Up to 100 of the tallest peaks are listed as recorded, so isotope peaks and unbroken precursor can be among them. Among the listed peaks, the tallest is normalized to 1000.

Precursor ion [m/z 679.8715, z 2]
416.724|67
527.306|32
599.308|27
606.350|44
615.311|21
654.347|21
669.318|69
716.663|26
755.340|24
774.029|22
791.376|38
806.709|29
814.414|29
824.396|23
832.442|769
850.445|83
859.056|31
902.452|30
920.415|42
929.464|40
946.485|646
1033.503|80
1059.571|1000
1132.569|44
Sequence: LWINPETVTASK
Confidence: fairly confident
Molecular formula: C62H99N15O19
Error: +3.1 ppm
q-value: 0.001
Observed mass: 1357.728 Da
Fragment annotation:
mz,ion
606.35,y6
832.44,y8
416.72,y8++
946.49,y9
1059.57,y10
929.46,y9-NH3
599.31,int(PETVTA)

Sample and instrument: Sample from Arabidopsis thaliana. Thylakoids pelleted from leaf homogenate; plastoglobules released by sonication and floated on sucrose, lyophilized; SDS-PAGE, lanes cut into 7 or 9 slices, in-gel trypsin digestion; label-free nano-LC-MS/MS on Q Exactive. Protease for the digest: trypsin. Measured on Q Exactive.